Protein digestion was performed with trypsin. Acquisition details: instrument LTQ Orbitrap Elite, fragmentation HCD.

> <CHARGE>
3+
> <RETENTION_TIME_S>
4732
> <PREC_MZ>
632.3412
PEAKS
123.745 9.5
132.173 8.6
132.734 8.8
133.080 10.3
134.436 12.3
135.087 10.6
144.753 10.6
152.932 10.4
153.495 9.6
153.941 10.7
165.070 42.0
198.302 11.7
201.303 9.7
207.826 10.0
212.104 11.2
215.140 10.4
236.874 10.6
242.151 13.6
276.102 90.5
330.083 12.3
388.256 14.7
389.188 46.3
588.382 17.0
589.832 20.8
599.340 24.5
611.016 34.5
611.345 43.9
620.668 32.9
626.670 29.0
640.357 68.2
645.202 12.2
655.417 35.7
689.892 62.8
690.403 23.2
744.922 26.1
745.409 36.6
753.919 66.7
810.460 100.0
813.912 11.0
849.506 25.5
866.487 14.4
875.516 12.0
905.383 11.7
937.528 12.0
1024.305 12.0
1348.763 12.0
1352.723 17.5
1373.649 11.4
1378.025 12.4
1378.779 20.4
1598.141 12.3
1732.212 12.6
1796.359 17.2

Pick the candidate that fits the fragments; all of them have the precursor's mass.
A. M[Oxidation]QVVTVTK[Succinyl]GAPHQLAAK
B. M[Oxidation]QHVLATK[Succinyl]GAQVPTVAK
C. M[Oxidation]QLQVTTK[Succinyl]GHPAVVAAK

C

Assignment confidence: firm
Interpreted peaks: b2-CH4SO at 212.104, int(QL) at 242.151, b2 at 276.102, y4 at 388.256, b3 at 389.188, y11^2 at 589.832, parent-NH3^3 at 626.670, y12^2 at 640.357, y7 at 655.417, y13^2 at 689.892, y14-H2O^2 at 744.922, y14-NH3^2 at 745.409, y14^2 at 753.919, y15^2 at 810.460, y9 at 849.506, y13 at 1378.779